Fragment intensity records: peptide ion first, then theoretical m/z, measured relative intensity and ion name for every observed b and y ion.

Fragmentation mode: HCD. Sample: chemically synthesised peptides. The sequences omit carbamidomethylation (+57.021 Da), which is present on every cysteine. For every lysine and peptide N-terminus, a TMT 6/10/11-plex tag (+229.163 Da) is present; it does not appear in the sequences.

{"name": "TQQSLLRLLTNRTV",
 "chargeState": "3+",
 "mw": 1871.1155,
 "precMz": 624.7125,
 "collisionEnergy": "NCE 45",
 "msms": [[118.086, 15, "y1"], [219.134, 23, "y2"], [331.218, 45, "b1"], [375.235, 13, "y3"], [459.276, 83, "b2"], [489.278, 17, "y4"], [528.822, 48, "b7^2+"], [543.343, 10, "y9^2+"], [585.364, 18, "b8^2+"], [587.335, 76, "b3"], [590.326, 43, "y5"], [599.885, 4, "y10^2+"], [641.906, 18, "b9^2+"], [643.401, 3, "y11^2+"], [674.367, 100, "b4"], [692.430, 14, "b10^2+"], [703.410, 40, "y6"], [707.430, 3, "y12^2+"], [749.451, 33, "b11^2+"], [771.460, 7, "y13^2+"], [787.451, 59, "b5"], [816.494, 43, "y7"], [827.502, 6, "b12^2+"], [900.535, 17, "b6"]]}

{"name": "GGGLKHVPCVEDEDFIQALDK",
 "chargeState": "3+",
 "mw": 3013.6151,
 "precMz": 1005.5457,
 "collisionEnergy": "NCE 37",
 "msms": [[287.192, 4, "b1"], [344.213, 2, "b2"], [376.276, 78, "y1"], [401.235, 7, "b3"], [402.245, 2, "y5^2+"], [436.292, 25, "b5^2+"], [504.821, 100, "b6^2+"], [514.319, 11, "b4"], [554.356, 41, "b7^2+"], [602.882, 3, "b8^2+"], [604.387, 20, "y3"], [675.424, 25, "y4"], [682.897, 8, "b9^2+"], [732.432, 4, "b10^2+"], [796.953, 4, "b11^2+"], [803.482, 19, "y5"], [871.577, 25, "b5"], [916.567, 8, "y6"], [918.988, 2, "b13^2+"], [976.501, 18, "b14^2+"], [1008.635, 35, "b6"], [1050.035, 4, "b15^2+"], [1063.635, 9, "y7"], [1107.704, 18, "b7"], [1178.662, 4, "y8"], [1307.704, 4, "y9"], [1422.731, 3, "y10"], [1551.774, 3, "y11"], [1650.842, 2, "y12"], [1907.926, 2, "y14"]]}

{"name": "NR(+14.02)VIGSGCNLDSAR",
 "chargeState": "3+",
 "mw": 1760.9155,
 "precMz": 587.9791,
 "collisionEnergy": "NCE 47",
 "msms": [[175.119, 78, "y1"], [246.156, 10, "y2"], [257.669, 20, "b2^2+"], [333.188, 100, "y3"], [344.213, 15, "b1"], [363.745, 3, "b4^2+"], [435.772, 8, "b6^2+"], [448.215, 19, "y4"], [464.282, 18, "b7^2+"], [514.330, 2, "b2"], [544.298, 25, "b8^2+"], [561.299, 11, "y5"], [601.319, 27, "b9^2+"], [613.398, 3, "b3"], [675.342, 12, "y6"], [715.375, 6, "b11^2+"], [835.373, 3, "y7"], [892.394, 6, "y8"], [979.426, 3, "y9"], [1036.448, 14, "y10"], [1087.588, 3, "b8"], [1149.532, 7, "y11"], [1201.631, 4, "b9"], [1248.600, 4, "y12"]]}

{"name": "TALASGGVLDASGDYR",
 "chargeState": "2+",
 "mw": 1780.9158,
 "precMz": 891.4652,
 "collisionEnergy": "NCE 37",
 "msms": [[175.119, 15, "y1"], [331.218, 19, "b1"], [338.182, 100, "y2"], [402.255, 29, "b2"], [453.209, 1, "y3"], [510.231, 1, "y4"], [515.339, 24, "b3"], [586.376, 15, "b4"], [597.263, 2, "y5"], [668.300, 35, "y6"], [673.408, 7, "b5"], [730.430, 4, "b6"], [783.327, 3, "y7"], [787.451, 14, "b7"], [886.520, 9, "b8"], [896.411, 2, "y8"], [999.604, 3, "b9"], [1052.501, 2, "y10"], [1109.522, 3, "y11"], [1114.631, 8, "b10"], [1185.668, 1, "b11"], [1196.554, 6, "y12"], [1267.591, 6, "y13"], [1380.675, 3, "y14"], [1444.748, 3, "b14"], [1451.713, 3, "y15"]]}

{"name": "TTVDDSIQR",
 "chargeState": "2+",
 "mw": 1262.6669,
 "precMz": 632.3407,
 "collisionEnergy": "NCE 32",
 "msms": [[175.119, 36, "y1"], [303.178, 4, "y2"], [331.218, 16, "b1"], [416.262, 2, "y3"], [432.266, 9, "b2"], [503.294, 100, "y4"], [531.334, 10, "b3"], [618.321, 66, "y5"], [646.361, 55, "b4"], [733.348, 8, "y6"], [761.388, 78, "b5"], [832.416, 6, "y7"], [848.420, 37, "b6"], [933.464, 23, "y8"], [961.504, 22, "b7"], [1089.562, 18, "b8"]]}

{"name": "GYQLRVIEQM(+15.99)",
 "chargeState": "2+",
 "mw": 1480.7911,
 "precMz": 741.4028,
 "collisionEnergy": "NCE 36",
 "msms": [[166.053, 17, "y1"], [287.192, 17, "b1"], [424.253, 42, "b5^2+"], [450.255, 17, "b2"], [473.787, 8, "b6^2+"], [530.329, 17, "b7^2+"], [578.314, 50, "b3"], [594.851, 100, "b8^2+"], [658.880, 67, "b9^2+"], [691.398, 17, "b4"]]}

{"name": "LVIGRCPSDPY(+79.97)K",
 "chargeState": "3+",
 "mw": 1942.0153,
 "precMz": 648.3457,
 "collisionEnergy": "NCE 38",
 "msms": [[343.254, 12, "b1"], [358.683, 10, "y3^2+"], [376.276, 16, "y1"], [384.768, 12, "b5^2+"], [416.196, 1, "y4^2+"], [442.323, 9, "b2"], [464.784, 5, "b6^2+"], [555.407, 5, "b3"], [556.826, 4, "b8^2+"], [612.428, 2, "b4"], [614.339, 100, "b9^2+"], [619.305, 2, "y2"], [716.358, 44, "y3"], [831.385, 1, "y4"], [1227.672, 1, "b9"]]}

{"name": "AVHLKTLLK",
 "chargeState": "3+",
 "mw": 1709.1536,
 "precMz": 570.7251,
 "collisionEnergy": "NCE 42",
 "msms": [[301.207, 80, "b1"], [376.276, 100, "y1"], [400.276, 69, "b2"], [489.360, 48, "y2"], [504.342, 30, "b5^2+"], [530.878, 19, "y5^2+"], [537.335, 60, "b3"], [554.866, 20, "b6^2+"], [587.420, 27, "y6^2+"], [602.444, 34, "y3"], [611.408, 23, "b7^2+"], [650.419, 23, "b4"], [655.950, 32, "y7^2+"], [667.950, 9, "b8^2+"], [703.492, 47, "y4"], [705.484, 17, "y8^2+"], [1060.749, 7, "y5"]]}

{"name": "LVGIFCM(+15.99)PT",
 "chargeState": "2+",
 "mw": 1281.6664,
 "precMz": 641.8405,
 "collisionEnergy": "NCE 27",
 "msms": [[217.118, 100, "y2"], [343.254, 2, "b1"], [364.154, 9, "y3"], [442.323, 5, "b2"], [499.344, 6, "b3"], [524.184, 4, "y4"], [612.428, 43, "b4"], [671.253, 2, "y5"], [759.497, 44, "b5"], [919.527, 40, "b6"], [1066.563, 100, "b7"]]}

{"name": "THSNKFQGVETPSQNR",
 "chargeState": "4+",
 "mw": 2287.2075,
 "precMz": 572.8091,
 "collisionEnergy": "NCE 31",
 "msms": [[175.119, 16, "y1"], [301.156, 37, "y5^2+"], [335.180, 11, "b4^2+"], [342.875, 21, "b5^3+"], [351.680, 11, "y6^2+"], [391.898, 21, "b6^3+"], [434.584, 47, "b7^3+"], [453.591, 95, "b8^3+"], [468.277, 11, "b2"], [486.614, 37, "b9^3+"], [504.252, 16, "y4"], [513.808, 11, "b5^2+"], [529.628, 42, "b10^3+"], [563.310, 21, "b11^3+"], [587.343, 16, "b6^2+"], [601.305, 100, "y5"], [651.372, 16, "b7^2+"], [679.883, 32, "b8^2+"], [702.353, 32, "y6"], [729.417, 21, "b9^2+"], [793.938, 26, "b10^2+"], [831.396, 47, "y7"], [844.462, 5, "b11^2+"], [987.485, 21, "y9"]]}

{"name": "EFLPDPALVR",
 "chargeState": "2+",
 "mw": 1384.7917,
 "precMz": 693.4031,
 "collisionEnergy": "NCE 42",
 "msms": [[175.119, 24, "y1"], [274.187, 3, "y2"], [359.213, 31, "b1"], [387.271, 2, "y3"], [458.309, 1, "y4"], [506.281, 34, "b2"], [555.361, 100, "y5"], [619.365, 24, "b3"], [767.441, 2, "y7"], [831.445, 26, "b5"], [999.535, 3, "b7"], [1027.594, 2, "y9"]]}